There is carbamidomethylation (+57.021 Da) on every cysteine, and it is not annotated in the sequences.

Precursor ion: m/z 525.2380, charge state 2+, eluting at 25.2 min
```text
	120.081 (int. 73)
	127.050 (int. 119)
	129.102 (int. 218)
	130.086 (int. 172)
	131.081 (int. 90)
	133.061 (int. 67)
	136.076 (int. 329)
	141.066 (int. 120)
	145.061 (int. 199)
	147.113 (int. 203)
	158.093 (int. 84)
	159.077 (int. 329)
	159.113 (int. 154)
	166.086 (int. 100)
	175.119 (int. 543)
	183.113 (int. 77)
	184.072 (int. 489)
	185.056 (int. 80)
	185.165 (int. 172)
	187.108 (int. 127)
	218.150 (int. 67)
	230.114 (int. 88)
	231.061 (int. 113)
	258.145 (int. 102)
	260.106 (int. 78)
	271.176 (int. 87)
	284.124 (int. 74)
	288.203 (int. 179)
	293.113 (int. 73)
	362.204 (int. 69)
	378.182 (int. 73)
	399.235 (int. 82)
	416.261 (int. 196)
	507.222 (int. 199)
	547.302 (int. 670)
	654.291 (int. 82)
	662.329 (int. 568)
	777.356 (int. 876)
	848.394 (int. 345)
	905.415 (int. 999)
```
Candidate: (carb)-TGADDMQIR
Estimated probability: 99%
Modified residues: carbamylation on the N-terminus; Molecular formula: C40H68N14O17S; Monoisotopic mass: 1048.4608 Da; Precursor error: +0.7 ppm; Intensity explained: 63%; Cleavages seen: 8 of 8; Protein: Coatomer subunit beta' (COPB2, P35606); Protein positions: 74-82; Protein's organism: Homo sapiens
Peak labels: 145.061 = b1; 158.093 = y1-NH3; 175.119 = y1; 184.072 = b2-H2O; 231.061 = int DD; 260.106 = int MQ; 271.176 = y2-NH3; 288.203 = y2; 399.235 = y3-NH3; 416.261 = y3; 547.302 = y4; 662.329 = y5; 777.356 = y6; 848.394 = y7; 905.415 = y8

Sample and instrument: The sample was sourced from Homo sapiens. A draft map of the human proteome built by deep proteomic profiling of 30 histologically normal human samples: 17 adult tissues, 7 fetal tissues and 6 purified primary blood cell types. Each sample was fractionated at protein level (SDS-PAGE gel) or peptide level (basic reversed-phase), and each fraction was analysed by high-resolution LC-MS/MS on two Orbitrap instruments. Sample conditions: clinical group: histologically normal; time: adult; material: monocytes; extract: basic reversed-phase peptide fractionation; method: basic reversed-phase fractionation, LTQ Orbitrap Elite; fraction: 10. The technique used to fragment the peptides was HCD.